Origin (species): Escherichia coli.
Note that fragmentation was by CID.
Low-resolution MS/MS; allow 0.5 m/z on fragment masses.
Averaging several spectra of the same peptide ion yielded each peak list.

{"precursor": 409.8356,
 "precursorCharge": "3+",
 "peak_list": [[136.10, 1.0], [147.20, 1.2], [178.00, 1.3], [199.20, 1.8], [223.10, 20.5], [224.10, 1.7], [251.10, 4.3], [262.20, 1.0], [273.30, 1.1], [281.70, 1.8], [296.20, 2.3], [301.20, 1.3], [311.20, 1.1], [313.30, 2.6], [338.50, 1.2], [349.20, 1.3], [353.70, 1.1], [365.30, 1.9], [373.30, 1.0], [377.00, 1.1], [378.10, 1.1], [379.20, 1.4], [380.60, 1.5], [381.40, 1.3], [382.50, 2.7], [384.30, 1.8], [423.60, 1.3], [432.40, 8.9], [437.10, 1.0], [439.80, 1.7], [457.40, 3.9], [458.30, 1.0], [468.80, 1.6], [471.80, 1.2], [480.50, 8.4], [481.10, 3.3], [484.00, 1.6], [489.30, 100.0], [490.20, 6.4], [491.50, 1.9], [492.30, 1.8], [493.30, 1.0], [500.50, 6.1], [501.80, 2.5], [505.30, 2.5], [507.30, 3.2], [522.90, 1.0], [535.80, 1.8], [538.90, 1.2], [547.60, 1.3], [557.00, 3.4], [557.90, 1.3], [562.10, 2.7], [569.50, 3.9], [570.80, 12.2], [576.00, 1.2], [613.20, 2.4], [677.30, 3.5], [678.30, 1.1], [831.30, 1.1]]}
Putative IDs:
  SYNWDM(+15.99)MHK, tentative
  SYNWDMM(+15.99)HK, tentative
Same sequence; the site is what is uncertain.
Interpreted peaks for the first candidate:
  223.10 a2
  251.10 b2
  432.40 y6^2
  480.50 y7-H2O^2
  489.30 y7^2
  570.80 y8^2
  677.30 y5
  678.30 y5 isotope